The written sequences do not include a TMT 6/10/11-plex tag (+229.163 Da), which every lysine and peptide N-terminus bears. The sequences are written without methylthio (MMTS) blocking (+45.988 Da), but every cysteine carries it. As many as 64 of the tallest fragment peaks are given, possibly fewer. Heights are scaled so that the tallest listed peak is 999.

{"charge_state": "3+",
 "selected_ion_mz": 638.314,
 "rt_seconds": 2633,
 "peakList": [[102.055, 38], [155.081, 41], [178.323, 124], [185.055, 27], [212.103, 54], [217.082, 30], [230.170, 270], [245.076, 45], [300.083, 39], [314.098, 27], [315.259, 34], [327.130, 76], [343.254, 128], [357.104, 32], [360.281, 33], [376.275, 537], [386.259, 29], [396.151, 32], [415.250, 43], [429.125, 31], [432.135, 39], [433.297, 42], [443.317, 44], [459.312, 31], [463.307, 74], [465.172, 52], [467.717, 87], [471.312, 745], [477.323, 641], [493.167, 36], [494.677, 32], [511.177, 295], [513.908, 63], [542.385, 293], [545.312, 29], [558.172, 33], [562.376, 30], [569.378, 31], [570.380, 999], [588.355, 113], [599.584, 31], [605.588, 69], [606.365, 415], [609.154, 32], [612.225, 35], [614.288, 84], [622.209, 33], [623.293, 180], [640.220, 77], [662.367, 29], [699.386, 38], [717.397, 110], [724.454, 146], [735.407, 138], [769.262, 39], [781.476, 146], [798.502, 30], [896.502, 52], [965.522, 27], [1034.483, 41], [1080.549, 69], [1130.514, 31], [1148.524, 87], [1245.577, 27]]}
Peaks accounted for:
- 376.275: y1 +K
- 477.323: y2 +T
- 606.365: y3 +E
- 735.407: y4 +E
- 343.254: b1 +L
- 471.312: b2 +Q
- 570.380: b3 +V
- 724.454: b5 +PG
- 781.476: b6 +G
- 896.502: b7 +D
- 459.312: y2-H2O
- 588.355: y3-H2O
- 717.397: y4-H2O
- 1034.483: y7-H3PO4
- 1148.524: y9-H3PO4
- 1245.577: y10-H3PO4
- 623.293: y10-H3PO4(2+)
- 965.522: b8-H3PO4
- 1080.549: b9-H3PO4
- 315.259: a1
- 443.317: a2
- 542.385: a3
- 155.081: int. PG
- 212.103: int. PGG
- 217.082: int. DE-CO
- 245.076: int. DE
- 327.130: int. PGGD
- 609.154: int. PGGDS(+79.97)D
- 102.055: Imm-E
- 230.170: whole tag
Candidates, best first: {"LQVPGGDS(+79.97)DEETK": "99%"}
PTMs: phosphorylation on S8; Chemical formula: C72[13C]8H132N17[15N]2O32P; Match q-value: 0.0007; From protein: Obscurin (Obscn, A2AAJ9); Position in protein: 6505-6517; Species: Mus musculus; Observed mass: 1911.920 Da; Order not fixed by the main ion series: P4-G5, S8-D9

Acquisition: The sample was prepared from Mus musculus. Conditions of this sample: strain: C57BL/6J; material: quadriceps muscle; extract: TiO2 phosphopeptide enrichment (acetyl-lysine flow-through); sex: female; mixed groups: young, aged, aged + Corylin, pooled reference. Digestion enzyme: trypsin. Instrument of acquisition: Orbitrap Fusion Lumos.